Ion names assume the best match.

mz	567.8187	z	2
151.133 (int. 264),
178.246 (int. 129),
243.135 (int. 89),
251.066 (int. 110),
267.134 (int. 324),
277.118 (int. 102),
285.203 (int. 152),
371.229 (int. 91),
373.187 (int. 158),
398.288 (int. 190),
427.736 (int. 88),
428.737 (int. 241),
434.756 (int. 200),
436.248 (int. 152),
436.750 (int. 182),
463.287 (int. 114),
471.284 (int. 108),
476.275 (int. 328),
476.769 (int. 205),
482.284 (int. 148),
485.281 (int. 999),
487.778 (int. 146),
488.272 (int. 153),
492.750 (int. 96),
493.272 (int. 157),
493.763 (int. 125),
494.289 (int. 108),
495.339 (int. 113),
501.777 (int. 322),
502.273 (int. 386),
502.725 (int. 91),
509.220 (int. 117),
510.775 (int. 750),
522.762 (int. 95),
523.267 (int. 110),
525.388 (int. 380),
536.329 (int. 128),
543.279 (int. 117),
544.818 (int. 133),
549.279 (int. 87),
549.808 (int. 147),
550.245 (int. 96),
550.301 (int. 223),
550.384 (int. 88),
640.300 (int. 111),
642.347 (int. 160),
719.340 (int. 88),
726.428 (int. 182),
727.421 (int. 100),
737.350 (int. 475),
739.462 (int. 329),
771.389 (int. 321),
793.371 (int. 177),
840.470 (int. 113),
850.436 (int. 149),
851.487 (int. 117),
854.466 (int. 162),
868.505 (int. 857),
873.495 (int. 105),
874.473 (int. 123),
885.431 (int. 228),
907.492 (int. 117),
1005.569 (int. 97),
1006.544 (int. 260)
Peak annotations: b8++ (485.281), b7 (868.505), y6 (737.350), b6 (739.462), b8-H2O++ (476.275), y2 (267.134), y8 (1006.544), b8-NH3++ (476.769), b7++ (434.756), b3 (398.288), b2 (285.203), y7 (850.436), b4 (495.339), y5 (640.300), y6-H2O (719.340)
Likeliest peptide: KRLPPFETF
P(correct): 99%
Mass error: -0.4 ppm
Measured neutral mass: 1133.623 Da
Stretches of unproven order: P5-F6

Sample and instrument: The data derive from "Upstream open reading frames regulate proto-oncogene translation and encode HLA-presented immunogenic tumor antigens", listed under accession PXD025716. Sample species: Homo sapiens. Sample details: material: CD34-enriched hematopoietic progenitor cells from mobilized blood; clinical group: benign (no hematological malignancy); extract: HLA class I peptides (W6/32 immunoaffinity); method: nano-LC-MS/MS, Orbitrap Fusion Lumos, CID, positive. Protease: none. Note that fragmentation was by CID.